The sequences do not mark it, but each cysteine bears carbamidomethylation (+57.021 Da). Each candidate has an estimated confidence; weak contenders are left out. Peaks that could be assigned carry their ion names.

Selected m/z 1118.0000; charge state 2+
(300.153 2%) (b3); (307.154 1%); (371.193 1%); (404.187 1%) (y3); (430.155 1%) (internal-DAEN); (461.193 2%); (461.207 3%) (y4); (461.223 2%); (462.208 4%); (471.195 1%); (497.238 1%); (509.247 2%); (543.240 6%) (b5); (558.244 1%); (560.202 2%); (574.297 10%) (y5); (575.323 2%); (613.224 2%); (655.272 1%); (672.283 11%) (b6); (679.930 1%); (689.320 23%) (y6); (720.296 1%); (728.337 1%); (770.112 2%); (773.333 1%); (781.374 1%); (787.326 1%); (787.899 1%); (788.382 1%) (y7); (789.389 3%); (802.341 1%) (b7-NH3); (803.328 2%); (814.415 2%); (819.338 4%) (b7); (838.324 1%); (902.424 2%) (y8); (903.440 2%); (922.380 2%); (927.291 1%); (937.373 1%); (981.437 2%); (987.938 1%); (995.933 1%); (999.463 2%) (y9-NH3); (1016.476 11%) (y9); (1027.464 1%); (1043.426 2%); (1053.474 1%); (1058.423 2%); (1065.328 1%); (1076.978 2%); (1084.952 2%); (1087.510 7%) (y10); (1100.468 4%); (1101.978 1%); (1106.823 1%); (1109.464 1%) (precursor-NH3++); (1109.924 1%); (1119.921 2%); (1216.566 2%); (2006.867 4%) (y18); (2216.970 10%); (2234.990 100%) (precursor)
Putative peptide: IDAENEFSNQANNVDLGNDR - high, 99%
PTMs: none; Monoisotopic mass: 2233.9836 Da; Error: +0.8 ppm; Intensity explained: 69%; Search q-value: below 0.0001; Protein: GTP-binding protein ypt2 (ypt2, P17609); Position in protein: 175-194; Measured neutral mass: 2233.985 Da

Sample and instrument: Organism: Schizosaccharomyces pombe 927. Recorded for this sample: material: mitochondria; extract: anti-cMyc immunoprecipitate. Digestion was done with trypsin. Instrument of acquisition: timsTOF Pro.